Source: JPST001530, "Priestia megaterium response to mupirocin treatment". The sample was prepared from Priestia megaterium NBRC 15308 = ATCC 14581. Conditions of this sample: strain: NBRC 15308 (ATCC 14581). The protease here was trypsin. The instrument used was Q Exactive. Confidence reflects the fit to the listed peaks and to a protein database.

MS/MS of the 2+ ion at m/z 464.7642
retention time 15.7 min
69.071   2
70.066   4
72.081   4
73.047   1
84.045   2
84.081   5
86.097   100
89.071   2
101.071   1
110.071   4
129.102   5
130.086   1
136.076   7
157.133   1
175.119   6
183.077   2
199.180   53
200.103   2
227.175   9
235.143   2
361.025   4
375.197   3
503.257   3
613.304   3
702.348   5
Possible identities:
1. LIAQQAER [0.99]
Modifications: none; Theoretical neutral mass: 927.5138 Da; Precursor error: +0.1 ppm; Matched intensity: 81%; Cleavages seen: 4 of 7; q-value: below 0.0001; Protein match: 16S rRNA (cytosine(967)-C(5))-methyltransferase (rsmB, A0A0B6AJA0); Taxon: Priestia megaterium; Order not shown by the fragments: A3-Q4, A6-E7
Ions assigned:
imm(E-H2O) 84.045
imm(L/I) 86.097
imm(Q) 101.071
y1 175.119
a2 199.180
internal-AQ 200.103
b2 227.175
y3 375.197
y4 503.257
y5-H2O 613.304
y6 702.348